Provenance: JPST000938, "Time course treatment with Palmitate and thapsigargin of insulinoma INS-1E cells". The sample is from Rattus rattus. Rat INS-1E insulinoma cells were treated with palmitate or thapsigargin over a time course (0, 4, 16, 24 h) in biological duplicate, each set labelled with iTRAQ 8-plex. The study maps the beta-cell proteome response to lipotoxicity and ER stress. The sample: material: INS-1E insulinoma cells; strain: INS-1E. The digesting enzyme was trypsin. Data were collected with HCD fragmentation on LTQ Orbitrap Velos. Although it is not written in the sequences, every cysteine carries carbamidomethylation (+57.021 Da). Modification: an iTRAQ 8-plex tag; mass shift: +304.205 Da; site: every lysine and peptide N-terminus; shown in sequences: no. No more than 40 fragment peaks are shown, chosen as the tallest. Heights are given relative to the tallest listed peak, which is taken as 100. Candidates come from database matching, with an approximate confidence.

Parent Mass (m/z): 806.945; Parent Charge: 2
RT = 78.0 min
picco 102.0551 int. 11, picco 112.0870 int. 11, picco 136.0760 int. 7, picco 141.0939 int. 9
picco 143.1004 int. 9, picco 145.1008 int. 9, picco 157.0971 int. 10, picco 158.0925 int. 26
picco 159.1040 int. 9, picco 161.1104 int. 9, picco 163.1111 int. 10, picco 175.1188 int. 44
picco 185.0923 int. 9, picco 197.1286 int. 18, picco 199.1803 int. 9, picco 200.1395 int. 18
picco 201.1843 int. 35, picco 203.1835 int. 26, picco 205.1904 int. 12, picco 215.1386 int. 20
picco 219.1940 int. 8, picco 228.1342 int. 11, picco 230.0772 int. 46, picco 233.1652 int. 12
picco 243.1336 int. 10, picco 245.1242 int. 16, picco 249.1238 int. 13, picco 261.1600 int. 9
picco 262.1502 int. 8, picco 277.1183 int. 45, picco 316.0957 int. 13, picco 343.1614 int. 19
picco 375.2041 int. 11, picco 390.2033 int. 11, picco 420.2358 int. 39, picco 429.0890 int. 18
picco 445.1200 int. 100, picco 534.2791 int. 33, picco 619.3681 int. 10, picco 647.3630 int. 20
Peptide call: DNLFEIITTSR
Est. probability: 99%
Modified residues: only the fixed ones
Elemental formula: C64[13C]7H117N18[15N]O23
Protein match: RCG43087, isoform CRA_a (Plekha2, A6IW22)
Measured neutral mass: 1611.875 Da
Identified fragments:
102.0551  imm(E)
112.0870  imm(R-NH3)
158.0925  y1-NH3
175.1188  y1
245.1242  y2-NH3
262.1502  y2
375.2041  int. NLF
390.2033  int. LFE
420.2358  b1
534.2791  b2
619.3681  a3
647.3630  b3